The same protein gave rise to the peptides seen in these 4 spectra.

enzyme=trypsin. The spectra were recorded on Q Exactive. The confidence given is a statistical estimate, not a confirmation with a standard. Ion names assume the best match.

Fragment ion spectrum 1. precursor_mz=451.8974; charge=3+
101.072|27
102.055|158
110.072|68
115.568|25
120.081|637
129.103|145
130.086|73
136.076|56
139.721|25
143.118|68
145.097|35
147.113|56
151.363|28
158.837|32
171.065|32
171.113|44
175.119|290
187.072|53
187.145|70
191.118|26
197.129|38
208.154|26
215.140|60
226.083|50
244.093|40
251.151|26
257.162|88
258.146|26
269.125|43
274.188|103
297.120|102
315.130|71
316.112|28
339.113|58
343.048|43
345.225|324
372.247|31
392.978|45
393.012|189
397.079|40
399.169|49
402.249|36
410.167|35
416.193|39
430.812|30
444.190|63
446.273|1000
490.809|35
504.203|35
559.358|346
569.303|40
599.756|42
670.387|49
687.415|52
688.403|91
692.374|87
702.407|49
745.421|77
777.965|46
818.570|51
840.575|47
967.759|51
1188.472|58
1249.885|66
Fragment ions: 102.055 = a1+; 120.081 = imm. F; 143.118 = internal AV-CO; 171.113 = internal AV; 175.119 = y1+; 187.072 = internal GE; 187.145 = internal IT-CO; 197.129 = internal IT-H2O; 215.140 = internal IT; 226.083 = b2-H2O+; 244.093 = b2+; 257.162 = y2-NH3+; 274.188 = y2+; 297.120 = b3-H2O+; 315.130 = b3+; 345.225 = y3+; 444.190 = b4-H2O+; 446.273 = y4+; 559.358 = y5+; 670.387 = y6-H2O+; 688.403 = y6+; 745.421 = y7+
Top candidate: ENAFFGEITAVR
P(correct): 99%

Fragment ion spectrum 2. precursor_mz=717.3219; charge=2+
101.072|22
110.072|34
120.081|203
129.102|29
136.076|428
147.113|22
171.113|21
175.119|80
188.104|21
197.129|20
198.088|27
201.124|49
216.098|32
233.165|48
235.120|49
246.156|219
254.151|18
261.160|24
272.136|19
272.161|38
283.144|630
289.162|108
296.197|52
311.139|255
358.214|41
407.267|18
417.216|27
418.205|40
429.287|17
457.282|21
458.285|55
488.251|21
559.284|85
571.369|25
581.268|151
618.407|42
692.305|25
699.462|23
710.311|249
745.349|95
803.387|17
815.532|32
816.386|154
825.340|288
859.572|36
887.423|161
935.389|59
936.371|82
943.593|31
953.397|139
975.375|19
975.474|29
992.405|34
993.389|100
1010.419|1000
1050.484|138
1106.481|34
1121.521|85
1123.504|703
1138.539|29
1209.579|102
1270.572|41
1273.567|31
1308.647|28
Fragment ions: 101.072 = imm. Q; 120.081 = imm. F; 136.076 = imm. Y; 171.113 = internal LG; 175.119 = y1+; 233.165 = internal FL-CO; 261.160 = internal FL; 272.136 = y2-NH3+; 283.144 = a2+; 289.162 = y2+; 311.139 = b2+; 418.205 = y3+; 581.268 = y4+; 692.305 = y5-H2O+; 710.311 = y5+; 825.340 = y6+; 935.389 = y7-H2O+; 936.371 = y7-NH3+; 953.397 = y7+; 992.405 = y8-H2O+; 993.389 = y8-NH3+; 1010.419 = y8+; 1106.481 = y9-NH3+; 1123.504 = y9+; 1270.572 = y10+
Top candidate: YFLGQDEYENR
P(correct): 99%
Likely also present: ISLAYAAGEPTDAR, charge 2, m/z 717.87; its peaks: 201.124 = b2+; 246.156 = y2+; 559.284 = y5+; 745.349 = y7+; 816.386 = y8+; 887.423 = y9+; 1050.484 = y10+; 1121.521 = y11+

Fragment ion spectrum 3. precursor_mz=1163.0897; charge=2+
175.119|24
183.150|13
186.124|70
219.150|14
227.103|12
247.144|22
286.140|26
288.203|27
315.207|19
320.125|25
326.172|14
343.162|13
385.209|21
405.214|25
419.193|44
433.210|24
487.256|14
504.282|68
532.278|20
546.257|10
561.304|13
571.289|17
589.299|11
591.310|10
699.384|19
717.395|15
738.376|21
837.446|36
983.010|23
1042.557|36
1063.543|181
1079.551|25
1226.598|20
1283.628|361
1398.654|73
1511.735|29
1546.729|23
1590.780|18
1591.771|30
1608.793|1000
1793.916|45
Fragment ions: 175.119 = y1+; 186.124 = internal GK; 219.150 = a2+; 227.103 = internal PE; 247.144 = b2+; 286.140 = internal DGL; 288.203 = y2+; 320.125 = internal FDG; 326.172 = internal PID; 343.162 = internal DGLG; 419.193 = b4+; 433.210 = internal FDGL; 487.256 = y4-NH3+; 504.282 = y4+; 532.278 = b5+; 546.257 = internal PIDGY; 561.304 = a6+; 571.289 = b6-H2O+; 589.299 = b6+; 591.310 = y5+; 699.384 = b7-H2O+; 717.395 = b7+; 738.376 = y6+; 837.446 = y7+; 1042.557 = b10+; 1063.543 = y9+; 1226.598 = y10+; 1283.628 = y11+; 1398.654 = y12+; 1511.735 = y13+; 1590.780 = y14-H2O+; 1591.771 = y14-NH3+; 1608.793 = y14+; 1793.916 = y16+
Top candidate: VFDGLGKPIDGYPEVFSSELR
P(correct): 99%

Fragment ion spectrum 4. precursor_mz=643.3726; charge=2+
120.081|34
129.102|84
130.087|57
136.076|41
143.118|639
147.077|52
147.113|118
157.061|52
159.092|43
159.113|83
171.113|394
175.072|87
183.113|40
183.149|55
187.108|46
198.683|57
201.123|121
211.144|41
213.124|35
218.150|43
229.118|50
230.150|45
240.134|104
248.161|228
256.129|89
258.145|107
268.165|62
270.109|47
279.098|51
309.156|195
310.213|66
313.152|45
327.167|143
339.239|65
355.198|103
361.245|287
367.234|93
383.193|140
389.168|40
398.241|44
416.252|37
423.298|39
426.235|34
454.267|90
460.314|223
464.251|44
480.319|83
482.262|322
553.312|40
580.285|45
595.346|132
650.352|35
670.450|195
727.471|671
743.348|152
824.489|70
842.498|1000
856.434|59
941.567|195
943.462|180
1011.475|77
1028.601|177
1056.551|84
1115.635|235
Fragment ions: 129.102 = y1-H2O+; 130.087 = y1-NH3+; 143.118 = a2+; 147.077 = internal SS-CO; 147.113 = y1+; 157.061 = internal SS-H2O; 159.113 = internal SV-CO; 171.113 = b2+; 175.072 = internal SS; 183.113 = internal LS-H2O; 183.149 = internal PI-CO; 187.108 = internal SV; 201.123 = internal LS; 211.144 = internal PI; 230.150 = a3+; 240.134 = b3-H2O+; 248.161 = y2+; 258.145 = b3+; 268.165 = internal GPI; 270.109 = internal DGP; 310.213 = internal PIV; 327.167 = b4-H2O+; 361.245 = y3+; 367.234 = internal GPIV; 383.193 = internal DGPI; 389.168 = internal SSVD; 423.298 = internal PIVI; 426.235 = b5-H2O+; 460.314 = y4+; 670.450 = y6+; 727.471 = y7+; 824.489 = y8-H2O+; 842.498 = y8+; 941.567 = y9+; 1028.601 = y10+; 1115.635 = y11+
Top candidate: GLSSVDGPIVITK
P(correct): 99%
Likely also present: EVLSIYNQYR, charge 2, m/z 642.83; its peaks: 229.118 = b2+; 580.285 = y4+; 743.348 = y5+; 856.434 = y6+; 943.462 = y7+; 1056.551 = y8+

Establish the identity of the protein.
V-type ATP synthase beta chain (atpB, A0A0B7GQB5, Treponema phagedenis).

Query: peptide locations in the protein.
GLSSVDGPIVITK (8-20), ENAFFGEITAVR (23-34), VFDGLGKPIDGYPEVFSSELR (90-110), YFLGQDEYENR (412-422).

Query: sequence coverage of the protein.
They cover 57 of 481 residues (12%).